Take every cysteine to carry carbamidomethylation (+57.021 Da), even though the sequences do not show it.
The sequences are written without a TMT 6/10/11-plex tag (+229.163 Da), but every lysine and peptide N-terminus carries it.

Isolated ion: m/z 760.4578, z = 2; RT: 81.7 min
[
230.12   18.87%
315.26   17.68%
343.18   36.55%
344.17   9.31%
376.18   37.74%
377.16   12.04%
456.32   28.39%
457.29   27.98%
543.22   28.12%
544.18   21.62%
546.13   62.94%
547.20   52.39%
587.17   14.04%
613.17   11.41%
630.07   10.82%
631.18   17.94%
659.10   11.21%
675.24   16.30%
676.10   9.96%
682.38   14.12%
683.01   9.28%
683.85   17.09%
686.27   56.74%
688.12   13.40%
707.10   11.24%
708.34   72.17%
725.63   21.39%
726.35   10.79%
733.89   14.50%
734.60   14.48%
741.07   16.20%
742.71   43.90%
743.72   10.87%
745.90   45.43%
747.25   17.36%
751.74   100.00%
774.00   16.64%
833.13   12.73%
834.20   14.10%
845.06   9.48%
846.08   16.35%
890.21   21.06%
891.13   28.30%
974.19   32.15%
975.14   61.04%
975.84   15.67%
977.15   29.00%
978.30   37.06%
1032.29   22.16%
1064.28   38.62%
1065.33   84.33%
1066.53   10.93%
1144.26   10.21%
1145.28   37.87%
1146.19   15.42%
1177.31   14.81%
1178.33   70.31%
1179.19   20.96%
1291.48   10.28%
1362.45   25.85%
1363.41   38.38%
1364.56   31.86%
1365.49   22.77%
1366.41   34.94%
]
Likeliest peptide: LLSSGSAEGLK (99%)
Mods: only the fixed ones | Elemental formula: C61[13C]8H120N14[15N]2O21 | Precursor error: -0.8 ppm | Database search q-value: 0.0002 | From protein: IgLON family member 5 (Iglon5, Q8HW98) | Taxon: Mus musculus
Fragment assignments:
a1: 315.26
b1: 343.18
y1: 376.18
y1 isotope: 377.16
b2: 456.32
b3: 543.22
y3: 546.13
b4: 630.07
y4: 675.24
parent-H2O++: 751.74
y6: 833.13
y7: 890.21
b8: 974.19
y8: 977.15
y9: 1064.28
y10: 1177.31

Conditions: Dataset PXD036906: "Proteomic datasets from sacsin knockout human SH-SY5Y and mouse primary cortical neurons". The sample originates from Mus musculus. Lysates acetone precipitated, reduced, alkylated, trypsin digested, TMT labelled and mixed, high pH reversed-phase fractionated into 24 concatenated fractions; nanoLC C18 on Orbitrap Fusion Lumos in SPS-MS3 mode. The peptides come from proteins digested with trypsin. Fragmentation used: CID. Low-resolution MS/MS; allow 0.5 m/z on fragment masses.